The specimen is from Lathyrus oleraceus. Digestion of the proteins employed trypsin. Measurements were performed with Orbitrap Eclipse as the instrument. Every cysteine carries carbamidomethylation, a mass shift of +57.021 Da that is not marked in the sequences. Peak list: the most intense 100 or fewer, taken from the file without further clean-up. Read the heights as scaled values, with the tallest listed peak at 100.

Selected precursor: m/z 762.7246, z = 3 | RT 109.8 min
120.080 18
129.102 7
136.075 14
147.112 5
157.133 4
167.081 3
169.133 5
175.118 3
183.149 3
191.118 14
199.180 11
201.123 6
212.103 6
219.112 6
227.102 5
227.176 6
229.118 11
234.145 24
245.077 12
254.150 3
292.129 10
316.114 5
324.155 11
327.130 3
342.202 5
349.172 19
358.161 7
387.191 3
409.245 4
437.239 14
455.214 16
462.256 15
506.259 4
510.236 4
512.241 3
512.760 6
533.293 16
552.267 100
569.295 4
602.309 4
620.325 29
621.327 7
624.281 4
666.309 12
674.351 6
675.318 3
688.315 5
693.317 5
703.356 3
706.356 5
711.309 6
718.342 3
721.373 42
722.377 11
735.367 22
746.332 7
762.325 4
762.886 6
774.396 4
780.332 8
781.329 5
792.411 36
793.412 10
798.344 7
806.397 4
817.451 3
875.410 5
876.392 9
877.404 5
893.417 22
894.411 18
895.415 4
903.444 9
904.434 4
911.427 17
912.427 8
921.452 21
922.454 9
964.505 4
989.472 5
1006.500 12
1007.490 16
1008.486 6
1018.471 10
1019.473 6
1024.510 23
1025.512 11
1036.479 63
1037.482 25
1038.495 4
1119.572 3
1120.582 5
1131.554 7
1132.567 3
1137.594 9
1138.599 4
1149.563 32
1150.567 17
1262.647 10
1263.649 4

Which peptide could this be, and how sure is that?
AFYQNSSILILDEATSALDSK
Conf.: confident

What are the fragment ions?
147.11 = y1 +K, 234.15 = y2 +S, 349.17 = y3 +D, 462.26 = y4 +L, 533.29 = y5 +A, 620.33 = y6 +S, 721.37 = y7 +T, 792.41 = y8 +A, 921.45 = y9 +E, 1036.48 = y10 +D, 1149.56 = y11 +L, 1262.65 = y12 +I, 219.11 = b2 +AF, 510.24 = b4 +YQ, 624.28 = b5 +N, 711.31 = b6 +S, 798.34 = b7 +S, 911.43 = b8 +I, 1024.51 = b9 +L, 1137.59 = b10 +I, 129.10 = y1-H2O, 602.31 = y6-H2O, 703.36 = y7-H2O, 774.40 = y8-H2O, 903.44 = y9-H2O, 904.43 = y9-NH3, 1018.47 = y10-H2O, 1131.55 = y11-H2O, 780.33 = b7-H2O, 893.42 = b8-H2O, 1006.50 = b9-H2O, 1007.49 = b9-NH3, 191.12 = a2, 199.18 = internal IL-CO, 201.12 = internal SI, 227.18 = internal IL, 229.12 = internal LD, 245.08 = internal DE, 292.13 = internal YQ, 316.11 = internal DEA, 342.20 = internal ILD, 358.16 = internal LDE, 120.08 = F immonium, 136.08 = Y immonium, 621.33 = y6 isotope, 722.38 = y7 isotope, 781.33 = b7-H2O isotope, 793.41 = y8 isotope, 912.43 = b8 isotope, 922.45 = y9 isotope, 1008.49 = b9-NH3 isotope, 1019.47 = y10-H2O isotope, 1025.51 = b9 isotope, 1037.48 = y10 isotope, 1132.57 = y11-H2O isotope, 1138.60 = b10 isotope, 1150.57 = y11 isotope, 1263.65 = y12 isotope

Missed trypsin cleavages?
None.

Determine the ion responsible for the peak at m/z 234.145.
Ion: y2. m/z: 234.145. Corresponds to the last 2 residues (SK), charge 1+.